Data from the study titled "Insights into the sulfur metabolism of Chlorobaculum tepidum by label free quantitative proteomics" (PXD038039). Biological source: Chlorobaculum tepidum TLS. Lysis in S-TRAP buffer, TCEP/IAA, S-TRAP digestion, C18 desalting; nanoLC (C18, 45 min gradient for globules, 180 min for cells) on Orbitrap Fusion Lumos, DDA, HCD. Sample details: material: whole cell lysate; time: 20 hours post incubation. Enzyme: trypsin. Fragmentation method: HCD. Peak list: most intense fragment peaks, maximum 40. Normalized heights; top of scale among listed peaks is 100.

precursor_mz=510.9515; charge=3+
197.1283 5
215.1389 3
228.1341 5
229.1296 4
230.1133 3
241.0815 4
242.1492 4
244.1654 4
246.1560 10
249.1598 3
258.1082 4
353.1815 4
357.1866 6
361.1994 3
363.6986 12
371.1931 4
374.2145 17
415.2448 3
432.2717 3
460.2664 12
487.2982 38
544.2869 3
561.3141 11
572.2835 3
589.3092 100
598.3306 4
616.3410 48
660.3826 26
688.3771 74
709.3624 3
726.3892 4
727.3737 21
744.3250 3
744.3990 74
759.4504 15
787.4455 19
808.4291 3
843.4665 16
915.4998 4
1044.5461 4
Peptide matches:
1. RGFVEVVQELQAR: 99%
PTMs: none
Chemical formula: C67H111N21O20
Matched intensity: 94%
Backbone bonds with an ion: 9 of 12
Protein's organism: Chlorobaculum tepidum
Order not fixed by the main ion series: R1-F3, A12-R13
Fragment matches:
197.1283 5 ?
215.1389 3 ?
228.1341 5 int(VQ)
229.1296 4 y2-17
230.1133 3 int(QE-28)
241.0815 4 ?
242.1492 4 int(LQ)
244.1654 4 ?
246.1560 10 y2
249.1598 3 ?
258.1082 4 int(QE)
353.1815 4 int(QEL-18)
357.1866 6 y3-17
361.1994 3 b3
363.6986 12 y6-18^2
371.1931 4 int(QEL)
374.2145 17 y3
415.2448 3 ?
432.2717 3 a4
460.2664 12 b4
487.2982 38 y4
544.2869 3 ?
561.3141 11 a5
572.2835 3 b5-17
589.3092 100 b5
598.3306 4 y5-18
616.3410 48 y5
660.3826 26 a6
688.3771 74 b6
709.3624 3 ?
726.3892 4 y6-18
727.3737 21 y6-17
744.3250 3 ?
744.3990 74 y6
759.4504 15 a7
787.4455 19 b7
808.4291 3 ?
843.4665 16 y7
915.4998 4 b8
1044.5461 4 b9